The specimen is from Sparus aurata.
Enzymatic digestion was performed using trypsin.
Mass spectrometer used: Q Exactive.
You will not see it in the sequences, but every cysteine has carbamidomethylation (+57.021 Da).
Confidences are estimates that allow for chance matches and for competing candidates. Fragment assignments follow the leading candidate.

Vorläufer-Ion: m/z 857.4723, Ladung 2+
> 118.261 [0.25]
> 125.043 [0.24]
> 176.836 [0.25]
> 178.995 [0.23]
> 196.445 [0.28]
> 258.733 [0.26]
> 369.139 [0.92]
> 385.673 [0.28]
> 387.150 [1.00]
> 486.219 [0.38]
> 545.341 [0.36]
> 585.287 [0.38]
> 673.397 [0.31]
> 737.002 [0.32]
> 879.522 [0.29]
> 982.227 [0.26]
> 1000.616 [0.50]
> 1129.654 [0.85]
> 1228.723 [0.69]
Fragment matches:
mz,ion
545.341,y4
673.397,y5
1000.616,y8
1129.654,y9
1228.723,y10
387.150,b4
486.219,b5
585.287,b6
369.139,b4-H2O
Best candidate: (ac)-ADTGVVETLLQRIEK, good
Elemental formula: C74H128N20O26
Precursor mass error: -0.5 ppm
Bond coverage: 6 of 14
Neutral mass: 1712.930 Da